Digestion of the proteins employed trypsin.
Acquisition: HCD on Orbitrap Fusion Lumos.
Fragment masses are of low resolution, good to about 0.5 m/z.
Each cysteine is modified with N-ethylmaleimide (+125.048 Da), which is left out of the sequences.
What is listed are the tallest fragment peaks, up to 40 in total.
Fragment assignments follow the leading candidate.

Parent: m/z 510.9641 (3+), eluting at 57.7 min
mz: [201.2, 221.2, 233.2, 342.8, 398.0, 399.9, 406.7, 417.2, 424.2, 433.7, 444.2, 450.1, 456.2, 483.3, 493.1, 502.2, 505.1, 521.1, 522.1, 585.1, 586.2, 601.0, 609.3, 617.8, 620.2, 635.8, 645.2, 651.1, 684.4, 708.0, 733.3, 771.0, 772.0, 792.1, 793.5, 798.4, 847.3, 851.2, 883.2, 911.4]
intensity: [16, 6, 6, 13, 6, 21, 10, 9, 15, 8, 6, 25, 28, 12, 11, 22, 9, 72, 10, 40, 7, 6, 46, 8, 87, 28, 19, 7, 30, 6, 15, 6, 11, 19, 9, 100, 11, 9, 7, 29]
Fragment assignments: 450.1 [y4] | 521.1 [y5] | 620.2 [y6] | 733.3 [y7] | 847.3 [y8] | 424.2 [y8 2+] | 417.2 [b3] | 684.4 [b6] | 342.8 [b6 2+] | 798.4 [b7] | 399.9 [b7 2+] | 911.4 [b8] | 456.2 [b8 2+] | 585.1 [b5 or b11 2+] | 505.1 [precursor-H2O 3+] | 522.1 [y5 M+1]
Candidates:
1. RIFPAVNIVASSTR (prob. 0.99)
Precursor error: +1.7 ppm; Bond coverage: 6 of 13; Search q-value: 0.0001; Neutral mass: 1529.870 Da; Order taken from the database: R1-F3, P4-V6, S11-R14